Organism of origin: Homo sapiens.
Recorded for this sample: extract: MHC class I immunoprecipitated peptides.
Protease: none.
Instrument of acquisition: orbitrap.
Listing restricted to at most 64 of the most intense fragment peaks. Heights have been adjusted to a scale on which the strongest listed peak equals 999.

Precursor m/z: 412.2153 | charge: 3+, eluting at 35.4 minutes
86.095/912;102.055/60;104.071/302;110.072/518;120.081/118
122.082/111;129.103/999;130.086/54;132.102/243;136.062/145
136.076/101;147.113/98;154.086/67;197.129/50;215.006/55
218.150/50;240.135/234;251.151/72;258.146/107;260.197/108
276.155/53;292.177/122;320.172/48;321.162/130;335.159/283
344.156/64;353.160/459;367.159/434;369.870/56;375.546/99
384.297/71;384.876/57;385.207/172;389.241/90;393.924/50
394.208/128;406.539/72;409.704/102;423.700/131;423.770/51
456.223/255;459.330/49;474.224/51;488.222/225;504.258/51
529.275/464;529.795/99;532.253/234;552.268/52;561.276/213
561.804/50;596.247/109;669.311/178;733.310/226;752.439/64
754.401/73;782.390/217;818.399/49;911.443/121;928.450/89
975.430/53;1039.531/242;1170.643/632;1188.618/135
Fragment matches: 132.102 -> y1; 260.197 -> y2; 389.241 -> y3; 320.172 -> b2; 596.247 -> b4; 733.310 -> b5; 367.159 -> b5^2; 423.700 -> b6^2; 975.430 -> b7; 488.222 -> b7^2; 552.268 -> b8^2; 532.253 -> b4-CH4SO; 669.311 -> b5-CH4SO; 782.390 -> b6-CH4SO; 911.443 -> b7-CH4SO; 1039.531 -> b8-CH4SO; 292.177 -> a2; 406.539 -> parent-NH3^3; 86.095 -> imm. L/I; 102.055 -> imm. E; 110.072 -> imm. H; 136.076 -> imm. Y
Matches:
#1 RYM[Oxidation]EHLEKI | 0.99
Formula: C54H87N15O16S
Monoisotopic mass: 1233.6176 Da
Precursor error: +5.2 ppm
Intensity explained: 41%
Bond coverage: 6 of 8
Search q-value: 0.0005
Species: Homo sapiens
Measured neutral mass: 1233.624 Da
Order not fixed by the main ion series: R1-Y2, M3-E4